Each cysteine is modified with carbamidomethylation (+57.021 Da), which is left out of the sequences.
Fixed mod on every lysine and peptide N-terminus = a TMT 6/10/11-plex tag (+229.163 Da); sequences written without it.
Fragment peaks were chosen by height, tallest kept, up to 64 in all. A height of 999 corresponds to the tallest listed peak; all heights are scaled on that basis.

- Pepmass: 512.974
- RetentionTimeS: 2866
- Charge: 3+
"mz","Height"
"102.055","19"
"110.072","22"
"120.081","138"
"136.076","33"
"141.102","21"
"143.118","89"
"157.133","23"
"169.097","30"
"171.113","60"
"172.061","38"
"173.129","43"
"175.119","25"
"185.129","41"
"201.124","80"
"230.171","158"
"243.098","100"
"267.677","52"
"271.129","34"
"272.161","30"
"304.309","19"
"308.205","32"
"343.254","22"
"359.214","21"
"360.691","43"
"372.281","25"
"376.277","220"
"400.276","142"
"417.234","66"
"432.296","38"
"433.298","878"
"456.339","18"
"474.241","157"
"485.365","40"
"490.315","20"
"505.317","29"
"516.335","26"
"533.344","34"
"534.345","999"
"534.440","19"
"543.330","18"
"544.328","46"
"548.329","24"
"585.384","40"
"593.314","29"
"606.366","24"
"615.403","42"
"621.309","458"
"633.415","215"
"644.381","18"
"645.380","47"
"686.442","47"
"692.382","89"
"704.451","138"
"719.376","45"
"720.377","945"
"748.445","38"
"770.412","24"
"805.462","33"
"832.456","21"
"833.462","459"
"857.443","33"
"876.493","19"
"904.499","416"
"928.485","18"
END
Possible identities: {"EDFVLAVTGK": "99%"}
Modifications: only the fixed ones
Elemental formula: C65[13C]8H119N13[15N]2O20
Monoisotopic mass: 1535.8965 Da
Matched intensity: 83%
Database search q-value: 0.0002
Protein: Nuclear factor 1 (Nfic, A0A8I5Y8C6)
Protein positions: 162-171
Taxon: Rattus norvegicus
Observed mass: 1535.900 Da
Order not fixed by the main ion series: none
Fragment assignments:
- y1, 376.28
- y2, 433.30
- y3, 534.35
- y3++, 267.68
- y4, 633.42
- y5, 704.45
- b1, 359.21
- b2, 474.24
- b3, 621.31
- b4, 720.38
- b5, 833.46
- b6, 904.50
- y3-H2O, 516.34
- y4-H2O, 615.40
- y4-H2O++, 308.21
- y5-H2O, 686.44
- a3, 593.31
- a4, 692.38
- a5, 805.46
- internal-AV-CO, 143.12
- internal-LA-CO, 157.13
- internal-AV, 171.11
- internal-VT-CO, 173.13
- internal-LA, 185.13
- internal-VT, 201.12
- internal-AVT, 272.16
- imm(E), 102.06
- imm(F), 120.08
- cleaved tag, 230.17

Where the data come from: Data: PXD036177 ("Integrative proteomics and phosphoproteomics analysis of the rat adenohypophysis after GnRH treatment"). The specimen is from Rattus norvegicus. Conditions of this sample: material: adenohypophysis; multiplexed conditions: negative control and GnRH (gonadorelin) treated. Protein cleavage by trypsin. Run on Q Exactive HF, fragmented with HCD.